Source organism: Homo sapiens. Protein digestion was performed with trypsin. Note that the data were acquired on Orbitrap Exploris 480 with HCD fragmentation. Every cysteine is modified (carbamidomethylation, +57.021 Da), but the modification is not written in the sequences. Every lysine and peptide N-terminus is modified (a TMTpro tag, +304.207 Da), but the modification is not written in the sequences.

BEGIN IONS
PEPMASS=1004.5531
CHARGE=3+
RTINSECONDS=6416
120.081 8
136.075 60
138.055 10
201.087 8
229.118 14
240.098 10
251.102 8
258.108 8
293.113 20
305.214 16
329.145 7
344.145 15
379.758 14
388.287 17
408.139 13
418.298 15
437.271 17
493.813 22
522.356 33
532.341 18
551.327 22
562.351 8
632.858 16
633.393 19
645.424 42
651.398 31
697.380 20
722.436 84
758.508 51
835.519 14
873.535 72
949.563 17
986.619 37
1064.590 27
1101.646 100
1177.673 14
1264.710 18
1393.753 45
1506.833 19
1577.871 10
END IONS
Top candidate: LNLLDLDYELAEQLDNIAEKA (confidence 99%)
Modified residues: only the fixed ones | Formula: C122[13C]14H221N27[15N]4O44 | Precursor error: +0.5 ppm | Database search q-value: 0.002 | Protein match: Collagen alpha-3(VI) chain (COL6A3, P12111) | Peptide ends: one end was not made by the enzyme
Fragment annotation: 1101.646 b7 | 722.436 y4 | 873.535 b5 | 136.075 imm(Y) | 758.508 b4 | 1393.753 b9 | 645.424 b3 | 986.619 b6 | 522.356 y2 | 651.398 y3 | 1064.590 y7 | 293.113 YE internal | 633.393 y3-18 | 1506.833 b10 | 1264.710 b8 | 532.341 b2 | 949.563 y6 | 305.214 cleaved tag | 418.298 b1 | 344.145 DLD internal | 835.519 y5 | 1177.673 y8 | 229.118 LD internal | 408.139 DYE internal | 1577.871 b11 | 240.098 EQ-18 internal | 258.108 EQ internal | 201.087 AE internal | 562.351 EK internal | 329.145 AEQ internal